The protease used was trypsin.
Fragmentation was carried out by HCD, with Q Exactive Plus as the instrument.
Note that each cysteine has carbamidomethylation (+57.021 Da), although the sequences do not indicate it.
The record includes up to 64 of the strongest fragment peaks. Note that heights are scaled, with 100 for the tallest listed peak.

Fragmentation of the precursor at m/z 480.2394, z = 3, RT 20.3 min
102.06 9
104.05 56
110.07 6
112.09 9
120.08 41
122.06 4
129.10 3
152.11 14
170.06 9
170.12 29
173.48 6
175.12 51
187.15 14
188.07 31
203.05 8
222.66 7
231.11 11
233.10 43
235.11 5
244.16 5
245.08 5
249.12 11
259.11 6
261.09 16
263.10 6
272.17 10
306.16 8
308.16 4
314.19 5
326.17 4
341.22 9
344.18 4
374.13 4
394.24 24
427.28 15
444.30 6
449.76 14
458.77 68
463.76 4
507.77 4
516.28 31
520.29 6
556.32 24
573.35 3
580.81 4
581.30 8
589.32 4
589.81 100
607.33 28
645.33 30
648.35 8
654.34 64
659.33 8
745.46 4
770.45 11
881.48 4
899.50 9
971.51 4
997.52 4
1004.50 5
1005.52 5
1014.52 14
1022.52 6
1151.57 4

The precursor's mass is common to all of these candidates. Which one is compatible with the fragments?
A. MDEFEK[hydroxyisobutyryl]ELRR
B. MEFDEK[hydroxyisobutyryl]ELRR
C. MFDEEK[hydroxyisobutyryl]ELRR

B, i.e. MEFDEK[hydroxyisobutyryl]ELRR. The b and y ion matches total 7 for A, 10 for B and 8 for C.

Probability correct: 90%
Marked peaks:
102.06	imm E
104.05	imm M
112.09	imm R-17
120.08	imm F
175.12	y1
222.66	y3(2+)
233.10	a2
235.11	int FD-28
245.08	int DE
261.09	b2
263.10	int FD
314.19	y2-17
326.17	int EK[hydroxyisobutyryl]-18
344.18	int EK[hydroxyisobutyryl]
394.24	y5(2+)
427.28	y3-17
444.30	y3
449.76	y6-18(2+)
458.77	y6(2+)
507.77	y7-17(2+)
516.28	y7(2+)
556.32	y4-17
573.35	y4
580.81	y8-18(2+)
581.30	y8-17(2+)
589.81	y8(2+)
645.33	y9-18(2+)
654.34	y9(2+)
770.45	y5-17
899.50	y6-17
1014.52	y7-17